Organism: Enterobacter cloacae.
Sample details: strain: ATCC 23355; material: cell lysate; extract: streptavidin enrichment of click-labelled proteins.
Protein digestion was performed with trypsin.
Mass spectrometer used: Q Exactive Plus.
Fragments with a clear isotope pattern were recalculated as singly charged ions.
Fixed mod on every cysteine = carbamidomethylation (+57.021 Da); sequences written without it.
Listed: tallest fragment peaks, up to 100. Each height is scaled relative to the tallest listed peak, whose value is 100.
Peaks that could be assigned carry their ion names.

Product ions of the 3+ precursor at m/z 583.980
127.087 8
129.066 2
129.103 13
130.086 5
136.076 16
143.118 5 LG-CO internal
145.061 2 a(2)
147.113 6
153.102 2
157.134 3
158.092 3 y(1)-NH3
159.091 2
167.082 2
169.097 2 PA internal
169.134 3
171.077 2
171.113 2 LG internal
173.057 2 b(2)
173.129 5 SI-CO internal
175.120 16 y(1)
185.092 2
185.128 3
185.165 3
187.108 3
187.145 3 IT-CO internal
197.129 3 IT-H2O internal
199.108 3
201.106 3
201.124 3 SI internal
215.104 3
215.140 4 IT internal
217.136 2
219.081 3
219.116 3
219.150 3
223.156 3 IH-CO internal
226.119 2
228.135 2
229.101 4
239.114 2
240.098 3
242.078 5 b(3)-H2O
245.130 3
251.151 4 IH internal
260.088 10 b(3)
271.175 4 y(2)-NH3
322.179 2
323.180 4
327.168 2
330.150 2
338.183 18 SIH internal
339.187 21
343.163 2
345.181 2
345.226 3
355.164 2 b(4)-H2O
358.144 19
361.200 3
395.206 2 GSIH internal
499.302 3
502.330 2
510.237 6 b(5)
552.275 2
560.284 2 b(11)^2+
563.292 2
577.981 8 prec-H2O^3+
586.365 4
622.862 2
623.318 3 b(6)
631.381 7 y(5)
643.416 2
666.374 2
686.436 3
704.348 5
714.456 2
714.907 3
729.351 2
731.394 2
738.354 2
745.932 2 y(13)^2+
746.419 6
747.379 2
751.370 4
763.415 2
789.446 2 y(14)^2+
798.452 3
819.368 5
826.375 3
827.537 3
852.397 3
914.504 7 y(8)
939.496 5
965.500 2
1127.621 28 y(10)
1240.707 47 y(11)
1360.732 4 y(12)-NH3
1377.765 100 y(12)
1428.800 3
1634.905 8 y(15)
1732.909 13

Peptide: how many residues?
Residues: 16.

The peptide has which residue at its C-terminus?
Arginine, written R.

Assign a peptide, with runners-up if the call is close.
N(+0.98)GSIHLGRPADEITLR - 0.98